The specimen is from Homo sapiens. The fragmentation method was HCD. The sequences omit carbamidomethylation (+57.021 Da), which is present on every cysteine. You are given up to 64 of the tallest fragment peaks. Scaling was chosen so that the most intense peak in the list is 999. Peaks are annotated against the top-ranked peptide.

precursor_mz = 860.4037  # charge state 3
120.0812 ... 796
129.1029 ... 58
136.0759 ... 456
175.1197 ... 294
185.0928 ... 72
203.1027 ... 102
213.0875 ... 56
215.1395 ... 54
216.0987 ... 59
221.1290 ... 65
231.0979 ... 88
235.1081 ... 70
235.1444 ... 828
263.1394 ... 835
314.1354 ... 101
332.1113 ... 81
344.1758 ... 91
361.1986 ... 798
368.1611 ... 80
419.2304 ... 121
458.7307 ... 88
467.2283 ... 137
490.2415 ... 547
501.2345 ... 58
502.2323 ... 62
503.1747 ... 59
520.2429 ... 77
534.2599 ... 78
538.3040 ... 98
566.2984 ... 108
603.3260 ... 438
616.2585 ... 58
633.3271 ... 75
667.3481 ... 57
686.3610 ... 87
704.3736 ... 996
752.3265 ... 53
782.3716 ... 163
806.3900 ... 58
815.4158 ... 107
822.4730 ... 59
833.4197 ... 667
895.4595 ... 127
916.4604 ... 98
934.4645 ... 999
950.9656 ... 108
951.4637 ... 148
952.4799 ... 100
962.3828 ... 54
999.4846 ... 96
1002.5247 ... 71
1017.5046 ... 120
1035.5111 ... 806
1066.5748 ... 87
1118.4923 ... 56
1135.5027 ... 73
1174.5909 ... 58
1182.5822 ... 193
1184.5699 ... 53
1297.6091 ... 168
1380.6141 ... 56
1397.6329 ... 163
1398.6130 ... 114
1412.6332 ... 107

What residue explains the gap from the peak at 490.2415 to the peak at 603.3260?
The residue matching the gap of 113.0845 is leucine or isoleucine (L/I), residue mass 113.0841.

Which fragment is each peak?
y1 = 175.1197, y2 = 361.1986, y3 = 490.2415, y4 = 603.3260, y5 = 704.3736, y6 = 833.4197, y7 = 934.4645, y8 = 1035.5111, y9 = 1182.5822, y10 = 1297.6091, y11 = 1412.6332, b2 = 263.1394, b4 = 419.2304, b5 = 566.2984, b6 = 667.3481, b7 = 782.3716, b8 = 895.4595, b9 = 952.4799, b13 = 1397.6329, y2-17 = 344.1758, y5-18 = 686.3610, y7-18 = 916.4604, y7-18^2+ = 458.7307, y8-18 = 1017.5046, a2 = 235.1444, a5 = 538.3040, int TT-18 = 185.0928, int TT = 203.1027, int TE-18 = 213.0875, int TL = 215.1395, int NT = 216.0987, int TE = 231.0979, int TDD = 332.1113, imm(F) = 120.0812, imm(Y) = 136.0759

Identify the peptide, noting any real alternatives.
YVVGFTDLGNTDDFTTETLEWR
Conf.: 99%

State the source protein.
Thioredoxin domain-containing protein 9 (TXNDC9, O14530), residues 157 to 178.

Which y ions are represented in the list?
y1, y2, y3, y4, y5, y6, y7, y8, y9, y10 and y11.

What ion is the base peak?
The signal at m/z 934.4645 corresponds to y7, namely the last 7 residues (TETLEWR), charge 1+.

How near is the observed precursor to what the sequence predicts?
Since the calculated m/z is 860.4027, the error works out to +1.1 ppm.